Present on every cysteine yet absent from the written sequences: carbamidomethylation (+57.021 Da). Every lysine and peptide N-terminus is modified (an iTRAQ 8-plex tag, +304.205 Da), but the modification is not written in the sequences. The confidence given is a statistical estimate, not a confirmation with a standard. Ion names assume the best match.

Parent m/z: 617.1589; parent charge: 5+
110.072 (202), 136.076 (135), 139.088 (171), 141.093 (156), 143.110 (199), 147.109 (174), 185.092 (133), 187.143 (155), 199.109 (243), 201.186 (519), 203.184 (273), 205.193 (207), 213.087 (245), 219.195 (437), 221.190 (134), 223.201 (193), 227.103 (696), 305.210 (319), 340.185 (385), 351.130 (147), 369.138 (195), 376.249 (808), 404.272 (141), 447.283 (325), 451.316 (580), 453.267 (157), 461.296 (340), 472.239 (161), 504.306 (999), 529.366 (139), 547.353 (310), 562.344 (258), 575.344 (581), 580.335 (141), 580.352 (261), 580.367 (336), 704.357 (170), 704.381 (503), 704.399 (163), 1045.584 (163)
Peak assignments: intact tag = 305.21 | internal-PEL = 340.19 | b(1) = 376.25 | b(2) = 447.28 | y(1) = 451.32 | internal-PELL = 453.27 | b(3) = 504.31 | y(2)-18 = 562.34 | b(4) = 575.34 | y(2) = 580.37 | b(5) = 704.38
Likeliest peptide: AAGAEPDSSILKPELLSTIEK
Confidence: high
Matched intensity: 44%; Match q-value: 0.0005; Protein's organism: Felis catus; Order not shown by the fragments: P6-I19

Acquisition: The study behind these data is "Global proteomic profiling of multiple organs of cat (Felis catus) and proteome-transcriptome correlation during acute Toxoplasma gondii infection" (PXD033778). Source species: Felis catus. Sample details: time: 7 days post-infection. The enzyme used for digestion was trypsin. Mass spectrometer used: TripleTOF 5600.